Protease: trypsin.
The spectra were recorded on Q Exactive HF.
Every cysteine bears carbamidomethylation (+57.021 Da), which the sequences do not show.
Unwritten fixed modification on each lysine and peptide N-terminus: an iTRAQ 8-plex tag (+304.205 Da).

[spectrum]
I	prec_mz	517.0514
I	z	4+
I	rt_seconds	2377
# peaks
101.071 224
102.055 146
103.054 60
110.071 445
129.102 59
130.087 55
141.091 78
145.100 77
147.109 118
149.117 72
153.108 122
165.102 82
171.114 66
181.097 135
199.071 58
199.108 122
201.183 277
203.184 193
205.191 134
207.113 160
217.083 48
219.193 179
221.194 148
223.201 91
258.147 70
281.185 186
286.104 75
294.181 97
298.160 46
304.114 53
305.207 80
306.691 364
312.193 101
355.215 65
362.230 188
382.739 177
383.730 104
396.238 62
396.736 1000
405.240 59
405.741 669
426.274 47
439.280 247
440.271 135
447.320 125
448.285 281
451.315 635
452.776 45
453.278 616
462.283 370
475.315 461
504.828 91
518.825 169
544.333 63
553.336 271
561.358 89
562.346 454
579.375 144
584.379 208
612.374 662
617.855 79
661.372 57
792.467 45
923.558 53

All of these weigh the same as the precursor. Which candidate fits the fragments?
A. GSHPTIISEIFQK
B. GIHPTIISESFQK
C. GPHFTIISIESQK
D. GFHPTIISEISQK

Answer: B

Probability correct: 0.99
Peaks accounted for: 396.736: b5-H2O^2; 405.741: b5^2; 612.374: b3; 451.315: y1; 453.278: b6-H2O^2; 475.315: b2; 562.346: b8^2; 110.071: imm(H); 462.283: b6^2; 306.691: b3^2; 553.336: b8-H2O^2; 101.071: imm(Q); 584.379: a3; 362.230: b1; 518.825: b7^2; 102.055: imm(E); 579.375: y2; 181.097: int(PT-H2O); 447.320: a2; 199.108: int(PT); 312.193: int(PTI); 294.181: int(PTI-H2O); 617.855: b9-H2O^2; 286.104: int(SES-H2O); 171.114: int(PT-CO); 355.215: b4^2; 199.071: int(SE-H2O); 661.372: b10-H2O^2; 923.558: b6; 304.114: int(SES); 217.083: int(SE); 792.467: b5-H2O